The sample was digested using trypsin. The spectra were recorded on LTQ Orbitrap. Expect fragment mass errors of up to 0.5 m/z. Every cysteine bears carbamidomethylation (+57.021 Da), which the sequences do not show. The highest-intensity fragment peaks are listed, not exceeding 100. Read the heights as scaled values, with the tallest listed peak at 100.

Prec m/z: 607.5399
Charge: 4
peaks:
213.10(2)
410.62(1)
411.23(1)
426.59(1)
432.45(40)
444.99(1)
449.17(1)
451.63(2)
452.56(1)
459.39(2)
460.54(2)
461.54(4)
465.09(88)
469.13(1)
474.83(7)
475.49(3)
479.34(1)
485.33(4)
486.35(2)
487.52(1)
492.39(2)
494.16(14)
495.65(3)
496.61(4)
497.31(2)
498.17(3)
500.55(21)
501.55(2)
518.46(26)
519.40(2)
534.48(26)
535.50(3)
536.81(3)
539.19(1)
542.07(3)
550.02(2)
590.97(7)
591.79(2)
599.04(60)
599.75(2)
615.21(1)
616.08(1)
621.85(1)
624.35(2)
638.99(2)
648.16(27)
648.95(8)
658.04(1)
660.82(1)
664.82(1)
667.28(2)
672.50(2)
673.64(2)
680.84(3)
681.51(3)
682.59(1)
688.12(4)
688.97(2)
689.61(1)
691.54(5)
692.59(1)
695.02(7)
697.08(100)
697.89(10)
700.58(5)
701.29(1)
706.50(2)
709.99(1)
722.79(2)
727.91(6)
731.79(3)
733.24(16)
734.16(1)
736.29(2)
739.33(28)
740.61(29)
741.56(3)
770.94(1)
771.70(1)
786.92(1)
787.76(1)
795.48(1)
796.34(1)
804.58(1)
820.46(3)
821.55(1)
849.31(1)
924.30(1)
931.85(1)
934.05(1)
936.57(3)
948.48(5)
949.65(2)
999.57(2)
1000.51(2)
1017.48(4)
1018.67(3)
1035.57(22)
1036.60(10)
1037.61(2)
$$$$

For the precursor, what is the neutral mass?
Subtract 1.00728 from the m/z and multiply the result by 4: 2426.130 Da.

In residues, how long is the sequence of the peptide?
The peptide is 22 residues long.

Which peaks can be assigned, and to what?
432.45: y13-H3PO4+++ or y12+++
465.09: y13+++
485.33: y10-H3PO4++
494.16: y14+++
518.46: b9++
534.48: y10++ or a5
590.97: y11++
624.35: b11++
648.16: y12++ or y13-H3PO4++
680.84: b12++
697.08: y13++
733.24: y20-H2O+++
739.33: y20+++
740.61: y14++
820.46: b7
821.55: b7 13C
1017.48: b9-H2O
1018.67: b9-H2O 13C
1035.57: b9
1036.60: b9 13C

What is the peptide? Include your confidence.
VLVHIEEQSPDIGQGVHGM[Oxidation]GT[Phospho]K
Reliability: almost certain

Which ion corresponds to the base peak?
The peak at m/z 697.08 comes from y13++, that is, the last 13 residues (PDIGQGVHGMGTK), charge 2+.

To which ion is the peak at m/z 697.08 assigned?
The ion observed at m/z 697.08 is y13++. It represents the last 13 residues (PDIGQGVHGMGTK), charge 2+.